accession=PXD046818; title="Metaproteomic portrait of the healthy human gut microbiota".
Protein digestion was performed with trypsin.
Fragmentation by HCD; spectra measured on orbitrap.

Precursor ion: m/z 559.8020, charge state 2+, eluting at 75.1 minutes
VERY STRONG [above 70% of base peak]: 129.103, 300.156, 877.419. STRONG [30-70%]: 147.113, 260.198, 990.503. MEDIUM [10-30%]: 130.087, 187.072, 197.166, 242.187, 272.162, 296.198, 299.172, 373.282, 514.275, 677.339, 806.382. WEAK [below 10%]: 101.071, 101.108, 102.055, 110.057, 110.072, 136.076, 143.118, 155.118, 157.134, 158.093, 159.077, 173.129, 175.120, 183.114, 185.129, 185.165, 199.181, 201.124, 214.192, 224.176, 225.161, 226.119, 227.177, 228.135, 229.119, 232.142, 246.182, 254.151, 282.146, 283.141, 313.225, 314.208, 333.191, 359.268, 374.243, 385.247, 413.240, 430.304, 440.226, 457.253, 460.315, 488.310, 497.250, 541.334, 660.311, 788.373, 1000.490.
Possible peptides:
1. KLAEYGPQGR: confident, 99%
Molecular formula: C49H79N15O15 | Bond coverage: 8 of 9 | Order taken from the database: P7-Q8
Peak annotations:
| m/z | ion |
|---|---|
| 175.120 | y1 |
| 232.142 | y2 |
| 457.253 | y4 |
| 514.275 | y5 |
| 677.339 | y6 |
| 806.382 | y7 |
| 877.419 | y8 |
| 990.503 | y9 |
| 242.187 | b2 |
| 313.225 | b3 |
| 158.093 | y1-NH3 |
| 440.226 | y4-NH3 |
| 497.250 | y5-NH3 |
| 660.311 | y6-NH3 |
| 788.373 | y7-H2O |
| 224.176 | b2-H2O |
| 225.161 | b2-NH3 |
| 296.198 | b3-NH3 |
| 101.108 | a1 |
| 214.192 | a2 |
| 283.141 | internal-GPQ |
| 101.071 | Q immonium |
| 102.055 | E immonium |
| 136.076 | Y immonium |